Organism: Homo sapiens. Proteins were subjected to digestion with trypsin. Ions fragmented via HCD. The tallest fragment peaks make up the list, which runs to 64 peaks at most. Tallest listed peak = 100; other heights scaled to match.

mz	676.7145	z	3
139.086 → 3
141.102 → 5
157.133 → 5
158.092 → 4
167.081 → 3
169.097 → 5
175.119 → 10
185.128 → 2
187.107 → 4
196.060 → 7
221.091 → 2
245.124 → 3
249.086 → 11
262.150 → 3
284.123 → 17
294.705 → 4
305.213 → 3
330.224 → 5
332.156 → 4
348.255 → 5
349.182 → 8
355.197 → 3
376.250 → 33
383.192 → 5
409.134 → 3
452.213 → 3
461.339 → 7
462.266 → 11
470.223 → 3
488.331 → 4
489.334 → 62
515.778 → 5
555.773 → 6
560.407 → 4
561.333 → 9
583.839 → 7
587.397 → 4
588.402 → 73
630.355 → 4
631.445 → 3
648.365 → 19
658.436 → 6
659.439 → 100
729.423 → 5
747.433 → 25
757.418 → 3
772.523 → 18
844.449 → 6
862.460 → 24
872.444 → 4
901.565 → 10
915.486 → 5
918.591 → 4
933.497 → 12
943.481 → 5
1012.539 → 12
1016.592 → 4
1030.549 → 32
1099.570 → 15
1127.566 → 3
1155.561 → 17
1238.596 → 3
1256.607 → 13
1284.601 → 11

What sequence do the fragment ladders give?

Precursor (3+) at m/z 676.7145: neutral mass 2027.122 Da.

y ladder as read from the C-terminus, with water plus a proton (19.018) as the base:
y1 175.119: +156.101 = R
y2 262.150: +87.031 = S
y3 349.182: +87.032 = S
y4 462.266: +113.084 = L/I
y5 561.333: +99.067 = V
y6 648.365: +87.032 = S
y7 747.433: +99.068 = V
y8 862.460: +115.027 = D
y9 933.497: +71.037 = A
y10 1030.549: +97.052 = P
y11 1127.566: +97.017 = N(-17.03)
y12 1256.607: +129.041 = E
Subtract the last y ion from the whole peptide (MH+): 771.52 = an unresolved gap

b-ion series, N-terminus onward, starting at 1.007 (a proton):
b1 376.250: +375.243 = A with the terminal +304.21
b2 489.334: +113.084 = L/I
b3 588.402: +99.068 = V
b4 659.439: +71.037 = A
b5 772.523: +113.084 = L/I
b6 901.565: +129.042 = E

The peptide assignment is [TMTpro]-AIVAIEN[Ammonia-loss]PADVSVISSR, for which the calculated mass is 2027.122 Da. The ladders do not distinguish L from I.

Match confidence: 90%
Fragment assignments: {"659.439": "b4", "588.402": "b3", "489.334": "b2", "376.250": "b1", "1030.549": "y10", "747.433": "y7", "862.460": "y8", "648.365": "y6", "772.523": "b5", "284.123": "int. PAD", "1256.607": "y12", "1012.539": "y10-H2O", "933.497": "y9", "462.266": "y4", "901.565": "b6", "175.119": "y1", "561.333": "y5", "349.182": "y3", "461.339": "a2", "555.773": "y11-NH3++", "844.449": "y8-H2O", "348.255": "a1", "383.192": "int. PADV", "141.102": "int. PA-CO", "729.423": "y7-H2O", "515.778": "y10++", "915.486": "y9-H2O", "157.133": "int. AI-CO", "169.097": "int. PA", "560.407": "a3", "187.107": "int. VS", "332.156": "y3-NH3", "158.092": "y1-NH3", "630.355": "y6-H2O", "245.124": "y2-NH3", "1127.566": "y11", "305.213": "cleaved tag", "631.445": "a4", "262.150": "y2", "1238.596": "y12-H2O", "470.223": "int. PADVS", "185.128": "int. AI"}